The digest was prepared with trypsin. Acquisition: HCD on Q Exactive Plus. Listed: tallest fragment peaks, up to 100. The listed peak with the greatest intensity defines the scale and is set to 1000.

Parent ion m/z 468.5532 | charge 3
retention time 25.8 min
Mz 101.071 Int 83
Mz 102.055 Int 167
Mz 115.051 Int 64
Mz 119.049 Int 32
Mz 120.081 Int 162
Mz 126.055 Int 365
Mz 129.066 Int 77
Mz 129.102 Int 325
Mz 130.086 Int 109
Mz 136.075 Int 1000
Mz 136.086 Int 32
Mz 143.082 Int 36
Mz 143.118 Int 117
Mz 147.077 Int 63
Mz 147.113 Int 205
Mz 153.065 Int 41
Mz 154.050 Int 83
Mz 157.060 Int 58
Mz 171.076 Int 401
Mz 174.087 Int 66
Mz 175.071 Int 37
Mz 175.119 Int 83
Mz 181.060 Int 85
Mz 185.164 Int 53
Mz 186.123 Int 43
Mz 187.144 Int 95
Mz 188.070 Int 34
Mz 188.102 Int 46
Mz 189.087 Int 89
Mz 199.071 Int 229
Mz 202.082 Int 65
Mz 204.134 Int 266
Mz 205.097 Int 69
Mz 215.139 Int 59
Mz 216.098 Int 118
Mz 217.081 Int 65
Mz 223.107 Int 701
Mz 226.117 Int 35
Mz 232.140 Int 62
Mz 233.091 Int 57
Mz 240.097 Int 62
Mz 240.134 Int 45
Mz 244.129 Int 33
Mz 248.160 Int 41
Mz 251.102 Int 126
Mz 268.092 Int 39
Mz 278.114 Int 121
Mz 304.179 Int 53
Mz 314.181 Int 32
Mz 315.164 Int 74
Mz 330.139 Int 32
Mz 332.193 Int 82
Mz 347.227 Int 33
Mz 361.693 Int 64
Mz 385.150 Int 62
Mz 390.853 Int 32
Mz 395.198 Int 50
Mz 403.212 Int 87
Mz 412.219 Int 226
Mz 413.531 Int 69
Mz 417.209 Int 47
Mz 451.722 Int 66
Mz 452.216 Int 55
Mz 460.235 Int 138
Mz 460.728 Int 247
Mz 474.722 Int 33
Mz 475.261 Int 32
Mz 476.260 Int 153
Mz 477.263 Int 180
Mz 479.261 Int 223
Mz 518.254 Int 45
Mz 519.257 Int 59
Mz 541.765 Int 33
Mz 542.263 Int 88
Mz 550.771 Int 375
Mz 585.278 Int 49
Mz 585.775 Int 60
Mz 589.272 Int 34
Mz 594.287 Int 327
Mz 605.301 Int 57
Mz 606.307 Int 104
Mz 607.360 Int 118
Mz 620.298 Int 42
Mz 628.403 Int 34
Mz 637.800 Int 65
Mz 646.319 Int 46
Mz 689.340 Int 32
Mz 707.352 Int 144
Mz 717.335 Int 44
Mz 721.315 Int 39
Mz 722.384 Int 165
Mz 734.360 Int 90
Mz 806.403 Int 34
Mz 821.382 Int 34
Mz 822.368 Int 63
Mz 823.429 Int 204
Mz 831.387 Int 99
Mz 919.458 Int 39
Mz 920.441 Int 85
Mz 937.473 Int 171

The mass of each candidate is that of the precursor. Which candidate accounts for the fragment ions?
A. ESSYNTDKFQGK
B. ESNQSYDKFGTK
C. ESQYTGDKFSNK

A.

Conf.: 99%
Fragment assignments:
Y immonium	136.075
int(SY-28)	223.107
y9^2	550.771
y10^2	594.287
y1-18	129.102
y2	204.134
y8-17^2	460.728
b2-18	199.071
y7^2	412.219
y4	479.261
y1	147.113
y7	823.429
y8	937.473
a1	102.055
y6	722.384
F immonium	120.081
y8-18^2	460.235
int(SY)	251.102
int(YN)	278.114
int(NT)	216.098
y5	607.360
y1-17	130.086
a2	189.087
y9-17^2	542.263
y7-18^2	403.212
y8-17	920.441
Q immonium	101.071
y3	332.193
y3-17	315.164
y11^2	637.800
b2	217.081
y6^2	361.693
int(SS-28)	147.077
y10-17^2	585.775
int(DKFQ)	519.257
int(SS-18)	157.060
int(SY-18)	233.091
y5^2	304.179
y10-18^2	585.278
int(NT-28)	188.102
y4^2	240.134
y2-18	186.123
y8-18	919.458
int(SS)	175.071
y7-17	806.403
y9-18^2	541.765
int(DK)	244.129
y3-18	314.181